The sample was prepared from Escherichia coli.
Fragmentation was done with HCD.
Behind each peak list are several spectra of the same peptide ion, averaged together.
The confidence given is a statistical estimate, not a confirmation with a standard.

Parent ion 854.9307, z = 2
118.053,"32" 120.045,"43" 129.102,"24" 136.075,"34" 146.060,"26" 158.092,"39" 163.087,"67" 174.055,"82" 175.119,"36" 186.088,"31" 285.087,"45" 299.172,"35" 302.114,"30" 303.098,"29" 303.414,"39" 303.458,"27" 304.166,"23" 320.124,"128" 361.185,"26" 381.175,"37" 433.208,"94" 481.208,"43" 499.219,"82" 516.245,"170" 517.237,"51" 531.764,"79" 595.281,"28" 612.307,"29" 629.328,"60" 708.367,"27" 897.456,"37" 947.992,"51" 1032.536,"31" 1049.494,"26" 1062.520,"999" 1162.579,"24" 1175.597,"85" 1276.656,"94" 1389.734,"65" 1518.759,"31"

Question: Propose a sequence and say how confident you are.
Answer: W[+3.9949]ELTIPQELAYGER (99%)

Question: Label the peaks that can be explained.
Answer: [(175.119, "y1 +R"), (304.166, "y2 +E"), (361.185, "y3 +G"), (595.281, "y5 +AY"), (708.367, "y6 +L"), (1062.520, "y9 +PQE"), (531.764, "y9++"), (1175.597, "y10 +I"), (1276.656, "y11 +T"), (1389.734, "y12 +L"), (320.124, "b2 +W[+3.9949]E"), (433.208, "b3 +L"), (158.092, "y1-NH3"), (302.114, "b2-H2O"), (516.245, "b4-H2O"), (629.328, "b5-H2O"), (163.087, "a1"), (136.075, "imm. Y")]

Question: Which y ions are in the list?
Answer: y1, y2, y3, y5, y6, y9, y10, y11 and y12.